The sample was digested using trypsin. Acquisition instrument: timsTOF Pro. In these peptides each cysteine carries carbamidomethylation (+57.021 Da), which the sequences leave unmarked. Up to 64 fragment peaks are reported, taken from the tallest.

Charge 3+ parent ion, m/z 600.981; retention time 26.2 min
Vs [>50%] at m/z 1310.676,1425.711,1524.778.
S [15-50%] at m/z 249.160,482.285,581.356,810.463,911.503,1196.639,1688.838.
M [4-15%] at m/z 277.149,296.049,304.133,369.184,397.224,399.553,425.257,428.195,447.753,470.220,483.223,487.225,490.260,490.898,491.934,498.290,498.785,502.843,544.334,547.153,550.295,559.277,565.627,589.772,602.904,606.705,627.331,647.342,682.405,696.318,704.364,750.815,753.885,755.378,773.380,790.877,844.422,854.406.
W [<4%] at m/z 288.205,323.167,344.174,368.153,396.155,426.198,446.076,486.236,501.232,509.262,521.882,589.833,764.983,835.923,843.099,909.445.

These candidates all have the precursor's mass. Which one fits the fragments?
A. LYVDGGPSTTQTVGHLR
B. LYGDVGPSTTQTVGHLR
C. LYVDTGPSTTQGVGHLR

Candidate A. Matches (b and y ions) = 14 for A, 12 for B and 8 for C.

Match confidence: firm
Assignments:
a2 249.16
y2 288.21
y7-NH3++ 397.22
y3 425.26
y4 482.29
y10++ 550.30
y5 581.36
y12++ 627.33
y13-NH3++ 647.34
y6 682.41
y14-H2O++ 704.36
y15-H2O++ 753.89
y7 810.46
y16-NH3++ 835.92
y16++ 844.42
y8 911.50
y11 1196.64
y13 1310.68
y14 1425.71
y15 1524.78